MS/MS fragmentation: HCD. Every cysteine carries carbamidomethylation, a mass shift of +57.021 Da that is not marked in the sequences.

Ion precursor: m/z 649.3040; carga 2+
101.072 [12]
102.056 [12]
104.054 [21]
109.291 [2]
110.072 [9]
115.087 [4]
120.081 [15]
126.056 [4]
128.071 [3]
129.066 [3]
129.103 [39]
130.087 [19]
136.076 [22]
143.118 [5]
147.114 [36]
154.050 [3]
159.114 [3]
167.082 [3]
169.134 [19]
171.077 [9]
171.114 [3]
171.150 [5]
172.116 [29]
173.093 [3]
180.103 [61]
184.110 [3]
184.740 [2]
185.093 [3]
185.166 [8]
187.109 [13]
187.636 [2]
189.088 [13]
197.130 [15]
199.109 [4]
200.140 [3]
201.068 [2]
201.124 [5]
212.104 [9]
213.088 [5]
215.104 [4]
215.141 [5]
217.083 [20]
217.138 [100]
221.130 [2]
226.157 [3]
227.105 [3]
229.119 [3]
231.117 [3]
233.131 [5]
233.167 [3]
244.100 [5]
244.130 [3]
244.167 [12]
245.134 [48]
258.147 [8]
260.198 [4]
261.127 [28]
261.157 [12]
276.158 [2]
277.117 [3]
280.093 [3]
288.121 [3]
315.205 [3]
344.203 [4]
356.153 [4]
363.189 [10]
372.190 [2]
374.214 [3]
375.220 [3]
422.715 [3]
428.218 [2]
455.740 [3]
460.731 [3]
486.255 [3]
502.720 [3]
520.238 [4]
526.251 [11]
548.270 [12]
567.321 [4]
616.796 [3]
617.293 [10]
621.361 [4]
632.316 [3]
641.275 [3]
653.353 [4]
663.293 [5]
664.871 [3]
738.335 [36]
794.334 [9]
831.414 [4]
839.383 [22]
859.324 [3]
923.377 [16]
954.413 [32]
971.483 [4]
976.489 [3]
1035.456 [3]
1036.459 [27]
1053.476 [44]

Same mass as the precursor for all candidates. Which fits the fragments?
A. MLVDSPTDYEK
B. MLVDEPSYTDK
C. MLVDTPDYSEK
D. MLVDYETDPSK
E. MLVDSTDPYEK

The answer is MLVDTPDYSEK, option C. Per candidate, the matched b and y ions number 7 for A, 9 for B, 11 for C, 6 for D and 7 for E.

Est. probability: 90%
Interpreted peaks: 102.056: imm(E) | 104.054: imm(M) | 129.103: y1-H2O+ | 130.087: y1-NH3+ | 136.076: imm(Y) | 147.114: y1+ | 171.114: int(TP-CO) | 185.093: int(PD-CO) | 187.109: int(VD-CO) | 189.088: int(DT-CO) | 199.109: int(TP) | 213.088: int(PD) | 215.104: int(VD) | 217.083: int(DT) | 217.138: a2+ | 245.134: b2+ | 258.147: y2-H2O+ | 276.158: y2+ | 344.203: b3+ | 363.189: y3+ | 526.251: y4+ | 641.275: y5+ | 738.335: y6+ | 839.383: y7+ | 954.413: y8+ | 1035.456: y9-H2O+ | 1036.459: y9-NH3+ | 1053.476: y9+